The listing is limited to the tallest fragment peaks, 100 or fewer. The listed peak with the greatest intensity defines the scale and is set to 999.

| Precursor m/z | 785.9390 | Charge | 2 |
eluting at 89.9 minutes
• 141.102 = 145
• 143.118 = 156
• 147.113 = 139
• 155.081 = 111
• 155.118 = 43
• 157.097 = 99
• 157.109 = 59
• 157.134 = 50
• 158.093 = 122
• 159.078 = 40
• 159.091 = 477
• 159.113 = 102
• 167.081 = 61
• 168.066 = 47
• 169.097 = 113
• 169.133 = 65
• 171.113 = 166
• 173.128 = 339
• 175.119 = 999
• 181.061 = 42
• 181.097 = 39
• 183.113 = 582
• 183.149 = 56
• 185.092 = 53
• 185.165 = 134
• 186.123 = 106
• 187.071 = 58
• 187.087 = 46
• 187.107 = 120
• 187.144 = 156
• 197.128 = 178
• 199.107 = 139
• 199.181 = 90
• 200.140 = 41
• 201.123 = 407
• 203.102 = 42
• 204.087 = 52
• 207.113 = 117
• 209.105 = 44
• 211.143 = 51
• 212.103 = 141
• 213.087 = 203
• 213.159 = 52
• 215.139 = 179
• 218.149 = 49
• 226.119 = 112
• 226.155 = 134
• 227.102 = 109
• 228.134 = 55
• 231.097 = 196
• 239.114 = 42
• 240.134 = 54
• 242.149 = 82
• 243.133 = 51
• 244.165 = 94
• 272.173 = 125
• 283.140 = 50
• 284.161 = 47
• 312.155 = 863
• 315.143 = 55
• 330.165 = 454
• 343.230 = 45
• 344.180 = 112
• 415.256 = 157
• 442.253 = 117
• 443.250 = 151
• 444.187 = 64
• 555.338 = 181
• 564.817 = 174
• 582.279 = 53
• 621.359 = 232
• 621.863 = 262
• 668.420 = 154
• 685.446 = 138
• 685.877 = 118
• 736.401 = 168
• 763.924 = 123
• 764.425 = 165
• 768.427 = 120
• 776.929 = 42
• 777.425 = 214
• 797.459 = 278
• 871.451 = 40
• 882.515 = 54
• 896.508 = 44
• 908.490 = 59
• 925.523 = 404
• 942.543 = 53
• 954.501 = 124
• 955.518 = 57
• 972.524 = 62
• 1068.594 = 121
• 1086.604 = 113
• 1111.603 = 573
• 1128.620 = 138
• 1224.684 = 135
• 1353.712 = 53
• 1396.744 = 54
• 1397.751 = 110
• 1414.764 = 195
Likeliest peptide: VTEIWQELLQRR (confidence 99%)
Molecular formula: C70H115N21O20
Monoisotopic mass: 1569.8627 Da
Mass error: +0.5 ppm
Explained intensity: 63%
Cleavages seen: 7 of 11
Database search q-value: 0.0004
Source protein: Superoxide dismutase [Cu-Zn] (SOD3, A0A9L0SUY6)
Residues: 94-105
Neutral mass: 1569.863 Da
Explained peaks:
157.109 y1-H2O
158.093 y1-NH3
159.091 immonium W
173.128 a2
175.119 y1
183.113 b2-H2O
201.123 b2
203.102 internal-TE-CO
213.087 internal-TE-H2O
215.139 internal-EI-CO
231.097 internal-TE
242.149 internal-LQ
243.133 internal-EI
312.155 b3-H2O
315.143 internal-WQ
330.165 b3
344.180 internal-TEI
415.256 a4
442.253 y3-NH3
443.250 b4
444.187 internal-WQE
555.338 y4-NH3
564.817 y8++
621.359 y9++
621.863 y9++ iso1
668.420 y5-NH3
685.446 y5
685.877 y10++
736.401 y11++
776.929 precursor-H2O++
777.425 precursor-NH3++
797.459 y6-NH3
925.523 y7-NH3
942.543 y7
1111.603 y8-NH3
1128.620 y8
1224.684 y9-NH3
1353.712 y10-NH3
1396.744 b11

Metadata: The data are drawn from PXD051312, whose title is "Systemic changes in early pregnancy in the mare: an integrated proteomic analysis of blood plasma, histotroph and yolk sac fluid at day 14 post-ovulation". Species sampled: Equus caballus. Digestion was done with trypsin. Tandem mass spectra were obtained by HCD.